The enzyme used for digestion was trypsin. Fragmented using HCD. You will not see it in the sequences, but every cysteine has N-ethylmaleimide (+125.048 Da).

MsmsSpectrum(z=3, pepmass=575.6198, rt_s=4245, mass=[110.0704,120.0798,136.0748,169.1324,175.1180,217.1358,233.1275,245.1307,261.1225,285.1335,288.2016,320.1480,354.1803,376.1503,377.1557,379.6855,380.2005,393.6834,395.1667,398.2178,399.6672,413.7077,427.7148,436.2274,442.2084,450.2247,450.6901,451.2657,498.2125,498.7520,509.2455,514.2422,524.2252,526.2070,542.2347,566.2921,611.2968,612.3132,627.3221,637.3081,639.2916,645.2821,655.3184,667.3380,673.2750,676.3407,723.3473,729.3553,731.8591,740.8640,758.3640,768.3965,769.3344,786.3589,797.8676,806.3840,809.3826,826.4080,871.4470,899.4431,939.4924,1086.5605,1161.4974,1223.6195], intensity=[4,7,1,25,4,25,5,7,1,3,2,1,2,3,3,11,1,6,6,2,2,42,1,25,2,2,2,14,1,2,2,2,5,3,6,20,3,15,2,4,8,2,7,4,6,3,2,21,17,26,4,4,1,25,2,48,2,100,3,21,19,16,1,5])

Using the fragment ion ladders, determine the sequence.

The precursor sits at m/z 575.6198 with charge 3+, so the neutral mass is 1723.838 Da.

y series (read from the C-terminus; start 19.018, water plus a proton):
y1 175.1180: +156.1002 = R
y2 288.2016: +113.0836 = L/I
y3 451.2657: +163.0641 = Y
y4 566.2921: +115.0264 = D
y5 729.3553: +163.0632 = Y
y6 826.4080: +97.0527 = P
y7 939.4924: +113.0844 = L/I
y8 1086.5605: +147.0681 = F
y9 1223.6195: +137.0590 = H
Gap from the last y ion to MH+: 501.23 = unidentified residues

b-ion ladder, read starting at the N-terminus, from a single proton (1.007):
b2 245.1307: +244.1234 = a gap consistent with F + P, or L/I + M
b(n) 639.2916: +394.1609 = unidentified residues
b(n) 786.3589: +147.0673 = F
b(n) 899.4431: +113.0842 = L/I

The complement of y 1223.6195 lies 257.10 from b 245.1307: a gap consistent with A + W, or E + Q

From these steps alone: [gap 244.1234][gap 257.10]HFLPYDYLR. Leu and Ile weigh the same, so both are written L.

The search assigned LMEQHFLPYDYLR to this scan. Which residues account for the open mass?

244.1234 = LM (calculated 244.125)
257.10 = EQ (calculated 257.101)
The whole peptide comes to 1723.839 Da, against 1723.838 measured.

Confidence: 99%
Peak assignments: 110.0704 = H immonium; 120.0798 = F immonium; 136.0748 = Y immonium; 175.1180 = y1; 217.1358 = a2; 233.1275 = int(PY-CO); 245.1307 = b2; 261.1225 = int(PY); 285.1335 = int(HF); 288.2016 = y2; 320.1480 = b5(2+); 376.1503 = int(PYD); 377.1557 = int(EQH-H2O); 393.6834 = b6(2+); 395.1667 = int(EQH); 398.2178 = int(HFL); 413.7077 = y6(2+); 450.2247 = b7(2+); 451.2657 = y3; 498.7520 = b8(2+); 526.2070 = int(MEQH); 542.2347 = int(EQHF); 566.2921 = y4; 611.2968 = a5; 612.3132 = y9(2+); 639.2916 = b5; 667.3380 = y10-H2O(2+); 676.3407 = y10(2+); 729.3553 = y5; 731.8591 = y11-H2O(2+); 740.8640 = y11(2+); 758.3640 = a6; 769.3344 = b6-NH3; 786.3589 = b6; 797.8676 = y12-NH3(2+); 806.3840 = y12(2+); 809.3826 = y6-NH3; 826.4080 = y6; 871.4470 = a7; 899.4431 = b7; 939.4924 = y7; 1086.5605 = y8; 1223.6195 = y9